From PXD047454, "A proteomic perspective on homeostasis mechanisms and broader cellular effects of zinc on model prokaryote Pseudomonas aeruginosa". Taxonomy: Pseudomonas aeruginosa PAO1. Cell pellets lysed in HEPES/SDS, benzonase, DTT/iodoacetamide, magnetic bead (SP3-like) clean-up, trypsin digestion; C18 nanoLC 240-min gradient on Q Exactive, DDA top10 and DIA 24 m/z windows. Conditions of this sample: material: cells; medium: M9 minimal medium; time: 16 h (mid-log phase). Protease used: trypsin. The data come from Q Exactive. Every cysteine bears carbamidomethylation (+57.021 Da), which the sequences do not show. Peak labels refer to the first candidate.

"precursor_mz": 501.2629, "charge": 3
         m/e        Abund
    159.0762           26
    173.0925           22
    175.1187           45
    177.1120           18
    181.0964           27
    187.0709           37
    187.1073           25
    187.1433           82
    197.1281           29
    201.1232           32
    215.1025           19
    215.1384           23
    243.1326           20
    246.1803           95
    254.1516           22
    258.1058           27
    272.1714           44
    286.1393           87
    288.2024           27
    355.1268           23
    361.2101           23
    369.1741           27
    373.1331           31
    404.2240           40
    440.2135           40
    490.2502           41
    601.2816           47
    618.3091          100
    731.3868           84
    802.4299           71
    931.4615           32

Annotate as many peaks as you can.
y2 +VK (246.18) | y3 +D (361.21) | y4 +E (490.25) | y5 +Q (618.31) | y6 +L (731.39) | y7 +A (802.43) | b2 +AD (187.07) | b3 +V (286.14) | y5-NH3 (601.28) | b5-H2O (440.21) | a2 (159.08) | internal-AT (173.09) | internal-DV-CO (187.11) | internal-TI-CO (187.14) | internal-TI-H2O (197.13) | internal-DV (215.10) | internal-TI (215.14) | internal-IE (243.13) | internal-QE (258.11) | internal-QED-H2O (355.13) | internal-QED (373.13)

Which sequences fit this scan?
ADVATIEALQEDVK
Est. probability: 99%

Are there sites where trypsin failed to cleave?
No, none.

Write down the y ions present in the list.
y2, y3, y4, y5, y6 and y7.

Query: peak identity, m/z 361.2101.
mz=361.2101; ion=y3; description=the last 3 residues (DVK), charge 1+